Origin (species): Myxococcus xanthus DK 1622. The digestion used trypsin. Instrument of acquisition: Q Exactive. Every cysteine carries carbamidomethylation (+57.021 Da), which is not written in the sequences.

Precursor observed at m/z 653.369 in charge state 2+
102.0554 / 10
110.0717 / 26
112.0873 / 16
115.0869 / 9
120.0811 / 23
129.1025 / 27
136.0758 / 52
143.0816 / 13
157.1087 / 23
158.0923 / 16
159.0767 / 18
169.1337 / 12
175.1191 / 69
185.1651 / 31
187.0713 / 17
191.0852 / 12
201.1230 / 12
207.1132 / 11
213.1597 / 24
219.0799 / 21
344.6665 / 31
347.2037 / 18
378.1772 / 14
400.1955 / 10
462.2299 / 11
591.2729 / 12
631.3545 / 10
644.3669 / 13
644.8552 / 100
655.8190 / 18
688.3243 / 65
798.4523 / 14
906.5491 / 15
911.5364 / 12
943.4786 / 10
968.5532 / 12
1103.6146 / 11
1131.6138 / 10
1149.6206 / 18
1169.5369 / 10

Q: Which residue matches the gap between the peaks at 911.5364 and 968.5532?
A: Spacing 57.0168 -> glycine (G), residue mass 57.0215.

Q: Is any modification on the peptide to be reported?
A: No.

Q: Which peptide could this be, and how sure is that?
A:
#1 RNELATLLGYR, 0.99

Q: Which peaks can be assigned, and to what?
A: 102.0554 (imm(E)), 112.0873 (imm(R-17)), 136.0758 (imm(Y)), 157.1087 (y1-18), 158.0923 (y1-17), 175.1191 (y1), 378.1772 (y3-17), 400.1955 (b3), 644.3669 (precursor-18^2), 644.8552 (precursor-17^2), 798.4523 (b7), 906.5491 (y8), 911.5364 (b8), 968.5532 (b9), 1131.6138 (b10), 1149.6206 (y10)
Probably co-isolated: GELQFDHWGVVPEDTAR (3+, m/z 652.65): 187.0713 (b2), 347.2037 (y3), 462.2299 (y4), 591.2729 (y5), 688.3243 (y6), 1169.5369 (b10)